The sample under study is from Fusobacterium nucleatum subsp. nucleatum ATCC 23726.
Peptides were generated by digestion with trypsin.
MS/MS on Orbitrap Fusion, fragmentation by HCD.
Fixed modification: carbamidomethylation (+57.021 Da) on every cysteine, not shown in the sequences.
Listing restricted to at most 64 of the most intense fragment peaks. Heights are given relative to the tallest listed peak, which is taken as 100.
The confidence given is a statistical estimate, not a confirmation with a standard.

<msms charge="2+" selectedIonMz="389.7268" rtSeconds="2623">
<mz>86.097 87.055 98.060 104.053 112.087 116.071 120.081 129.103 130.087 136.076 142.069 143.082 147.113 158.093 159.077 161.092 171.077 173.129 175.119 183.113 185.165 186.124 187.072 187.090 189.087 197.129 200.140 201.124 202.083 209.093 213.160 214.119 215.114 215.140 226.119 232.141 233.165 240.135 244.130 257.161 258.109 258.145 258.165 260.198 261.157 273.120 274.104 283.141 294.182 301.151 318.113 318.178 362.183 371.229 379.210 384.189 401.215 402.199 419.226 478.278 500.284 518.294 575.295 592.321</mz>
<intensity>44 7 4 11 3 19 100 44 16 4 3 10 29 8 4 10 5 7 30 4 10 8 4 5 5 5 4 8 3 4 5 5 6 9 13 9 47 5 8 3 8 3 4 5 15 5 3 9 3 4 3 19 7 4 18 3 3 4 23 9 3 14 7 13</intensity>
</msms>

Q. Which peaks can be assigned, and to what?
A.
y1: 147.113
y3: 318.178
y4: 419.226
b2: 261.157
b5: 518.294
y1-18: 129.103
y1-17: 130.087
y2-17: 244.130
y3-17: 301.151
y4-18: 401.215
y4-17: 402.199
b5-18: 500.284
a2: 233.165
TG internal: 159.077
VT-28 internal: 173.129
VT-18 internal: 183.113
IV-28 internal: 185.165
VT internal: 201.124
IV internal: 213.160
VTG-18 internal: 240.135
VTG internal: 258.145
TGN internal: 273.120
IVTG internal: 371.229
L/I immonium: 86.097
N immonium: 87.055
F immonium: 120.081

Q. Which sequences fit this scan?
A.
* FIVTGNK (prob. 0.99)

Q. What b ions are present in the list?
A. b2 and b5.